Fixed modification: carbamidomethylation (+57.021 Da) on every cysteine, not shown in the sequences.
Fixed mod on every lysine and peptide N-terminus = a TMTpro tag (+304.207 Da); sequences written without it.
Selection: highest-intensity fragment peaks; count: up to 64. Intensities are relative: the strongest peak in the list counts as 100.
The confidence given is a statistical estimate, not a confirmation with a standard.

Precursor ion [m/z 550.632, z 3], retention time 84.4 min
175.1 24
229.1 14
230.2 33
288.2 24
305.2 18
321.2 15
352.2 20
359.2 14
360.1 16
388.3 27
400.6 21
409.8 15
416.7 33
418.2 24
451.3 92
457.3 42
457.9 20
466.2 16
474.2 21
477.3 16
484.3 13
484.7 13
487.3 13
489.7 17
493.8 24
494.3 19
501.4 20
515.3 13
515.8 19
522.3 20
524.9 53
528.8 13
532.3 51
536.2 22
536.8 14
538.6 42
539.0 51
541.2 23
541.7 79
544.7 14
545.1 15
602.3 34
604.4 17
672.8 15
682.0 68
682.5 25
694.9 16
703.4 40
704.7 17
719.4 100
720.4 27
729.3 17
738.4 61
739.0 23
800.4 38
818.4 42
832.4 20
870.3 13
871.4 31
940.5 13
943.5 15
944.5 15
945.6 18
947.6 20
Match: LWDLDTDQAIR - secure, 99%
PTMs: only the fixed ones
Monoisotopic mass: 1648.8745 Da
Intensity explained: 39%
Observed mass: 1648.874 Da
Residues the ladder does not order: none
Fragment annotation: 175.1 [y1] | 288.2 [y2] | 352.2 [y6(2+)] | 359.2 [y3] | 409.8 [y7(2+)] | 418.2 [b1] | 466.2 [y8(2+)] | 474.2 [b5(2+)] | 487.3 [y4] | 524.9 [b6(2+)] | 544.7 [prec-18(3+)] | 602.3 [y5] | 604.4 [b2] | 672.8 [b9-18(2+)] | 682.0 [b9(2+)] | 703.4 [y6] | 719.4 [b3] | 720.4 [b3 M+1] | 738.4 [b10(2+)] | 818.4 [y7] | 832.4 [b4] | 947.6 [b5]

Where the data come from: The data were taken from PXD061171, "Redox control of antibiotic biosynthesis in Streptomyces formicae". Sample source (organism): Streptomyces formicae. The sample: material: whole-cell biomass; medium: SFM agar; time: 5 days growth. Proteins were subjected to digestion with trypsin. Instrument and fragmentation method: Orbitrap Eclipse, CID. Fragment m/z values are accurate only to about 0.5.